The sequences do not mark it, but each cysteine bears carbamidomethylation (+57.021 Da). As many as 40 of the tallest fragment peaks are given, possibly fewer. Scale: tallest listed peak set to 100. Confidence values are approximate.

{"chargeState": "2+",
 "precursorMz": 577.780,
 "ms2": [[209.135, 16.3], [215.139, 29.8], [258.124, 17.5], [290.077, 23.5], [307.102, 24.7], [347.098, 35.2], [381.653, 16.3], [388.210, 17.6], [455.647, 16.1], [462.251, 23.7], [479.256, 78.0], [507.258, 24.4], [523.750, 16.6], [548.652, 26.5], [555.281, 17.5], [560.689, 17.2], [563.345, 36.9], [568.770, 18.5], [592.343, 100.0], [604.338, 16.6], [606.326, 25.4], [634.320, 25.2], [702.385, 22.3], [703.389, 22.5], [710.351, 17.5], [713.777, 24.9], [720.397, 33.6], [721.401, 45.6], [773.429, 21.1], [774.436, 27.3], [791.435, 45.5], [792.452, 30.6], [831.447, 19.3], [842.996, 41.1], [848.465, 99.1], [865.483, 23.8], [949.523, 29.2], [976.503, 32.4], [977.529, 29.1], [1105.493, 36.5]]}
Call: EIVHIQAGQC
Confidence: possible
Other candidates: EIVHLQAGQC, possible
Peak identities (top candidate):
215.139: a2
290.077: y2-NH3
307.102: y2
347.098: y3-NH3
479.256: b4
568.770: p-H2O++
592.343: b5
702.385: b6-H2O
703.389: b6-NH3
720.397: b6
773.429: b7-H2O
791.435: b7
831.447: b8-NH3
848.465: b8
976.503: b9

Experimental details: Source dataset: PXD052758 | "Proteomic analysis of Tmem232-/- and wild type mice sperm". The sample comes from Mus musculus. Recorded for this sample: material: sperm from caudal epididymis; time: 8 weeks old; multiplexed genotypes: Tmem232 knockout and wild type. Digestion: trypsin. Which instrument? timsTOF Pro. Note that fragments of known charge are reported as if singly charged.